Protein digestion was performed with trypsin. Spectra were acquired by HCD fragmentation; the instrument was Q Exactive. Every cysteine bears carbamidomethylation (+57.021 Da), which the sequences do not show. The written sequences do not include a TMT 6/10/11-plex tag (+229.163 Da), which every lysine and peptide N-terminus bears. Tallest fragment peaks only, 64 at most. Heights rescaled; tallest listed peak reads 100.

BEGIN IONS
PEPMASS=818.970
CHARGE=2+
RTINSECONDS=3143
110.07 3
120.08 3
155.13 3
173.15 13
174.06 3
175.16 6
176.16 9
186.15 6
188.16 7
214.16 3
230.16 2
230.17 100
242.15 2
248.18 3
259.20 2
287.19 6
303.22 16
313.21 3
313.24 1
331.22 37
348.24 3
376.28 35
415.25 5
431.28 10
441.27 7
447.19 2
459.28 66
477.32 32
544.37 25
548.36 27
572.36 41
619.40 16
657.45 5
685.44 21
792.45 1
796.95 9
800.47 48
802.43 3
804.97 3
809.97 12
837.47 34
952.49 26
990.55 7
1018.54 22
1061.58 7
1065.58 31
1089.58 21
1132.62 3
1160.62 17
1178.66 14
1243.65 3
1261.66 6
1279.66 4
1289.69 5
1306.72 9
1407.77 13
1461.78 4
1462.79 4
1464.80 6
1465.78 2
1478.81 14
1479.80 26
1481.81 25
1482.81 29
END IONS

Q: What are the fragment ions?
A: [(376.28, "y(1)"), (477.32, "y(2)"), (548.36, "y(3)"), (619.40, "y(4)"), (837.47, "y(5)"), (952.49, "y(6)"), (1065.58, "y(7)"), (1178.66, "y(8)"), (1306.72, "y(9)"), (331.22, "b(1)"), (459.28, "b(2)"), (572.36, "b(3)"), (685.44, "b(4)"), (800.47, "b(5)"), (1018.54, "b(6)"), (1089.58, "b(7)"), (1160.62, "b(8)"), (1261.66, "b(9)"), (1289.69, "y(9)-NH3"), (441.27, "b(2)-H2O"), (1243.65, "b(9)-H2O"), (303.22, "a(1)"), (431.28, "a(2)"), (544.37, "a(3)"), (657.45, "a(4)"), (990.55, "a(6)"), (1061.58, "a(7)"), (1132.62, "a(8)"), (809.97, "precursor-H2O 2+"), (214.16, "int(QI-CO)"), (242.15, "int(QI)"), (447.19, "int(LDW[Dioxidation])"), (230.17, "whole tag")]

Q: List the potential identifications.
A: TQILDW[Dioxidation]AATK
Conf.: fairly confident

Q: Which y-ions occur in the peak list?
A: y1, y2, y3, y4, y5, y6, y7, y8 and y9.

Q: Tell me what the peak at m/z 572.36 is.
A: m/z 572.36 is labelled b(3), which refers to the first 3 residues (TQI), charge 1+.

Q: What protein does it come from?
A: Endoglin (Eng, A0ABK0LGP3), residues 292 to 301.

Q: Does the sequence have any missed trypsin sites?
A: It has none.